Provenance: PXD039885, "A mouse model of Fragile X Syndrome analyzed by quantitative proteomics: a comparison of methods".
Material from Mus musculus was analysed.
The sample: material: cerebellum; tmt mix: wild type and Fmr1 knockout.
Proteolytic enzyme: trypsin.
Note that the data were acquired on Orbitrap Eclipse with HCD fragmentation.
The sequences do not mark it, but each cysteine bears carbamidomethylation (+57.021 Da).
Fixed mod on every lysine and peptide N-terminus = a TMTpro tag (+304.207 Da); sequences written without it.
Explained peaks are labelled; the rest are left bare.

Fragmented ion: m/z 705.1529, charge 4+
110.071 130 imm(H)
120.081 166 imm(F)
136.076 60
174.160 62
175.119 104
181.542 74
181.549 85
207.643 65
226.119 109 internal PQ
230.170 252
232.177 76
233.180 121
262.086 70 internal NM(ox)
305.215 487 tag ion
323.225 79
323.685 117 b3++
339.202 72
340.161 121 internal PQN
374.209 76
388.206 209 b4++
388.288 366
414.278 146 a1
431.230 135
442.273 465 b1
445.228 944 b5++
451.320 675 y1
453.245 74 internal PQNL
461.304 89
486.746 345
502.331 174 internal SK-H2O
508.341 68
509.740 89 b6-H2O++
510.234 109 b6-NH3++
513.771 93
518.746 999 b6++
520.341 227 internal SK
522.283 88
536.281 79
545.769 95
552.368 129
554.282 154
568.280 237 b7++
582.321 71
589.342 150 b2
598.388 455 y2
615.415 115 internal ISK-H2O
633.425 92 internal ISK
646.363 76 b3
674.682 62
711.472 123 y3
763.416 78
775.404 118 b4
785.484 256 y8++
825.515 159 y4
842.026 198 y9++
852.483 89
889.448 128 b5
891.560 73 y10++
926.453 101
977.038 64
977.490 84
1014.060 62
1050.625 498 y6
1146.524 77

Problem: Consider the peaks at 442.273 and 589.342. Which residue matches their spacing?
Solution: A difference of 147.069 is observed; it matches phenylalanine (F), residue mass 147.068.

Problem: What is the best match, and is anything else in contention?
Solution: HFGENM(ox)VISKPQNLFK
P(correct): 0.99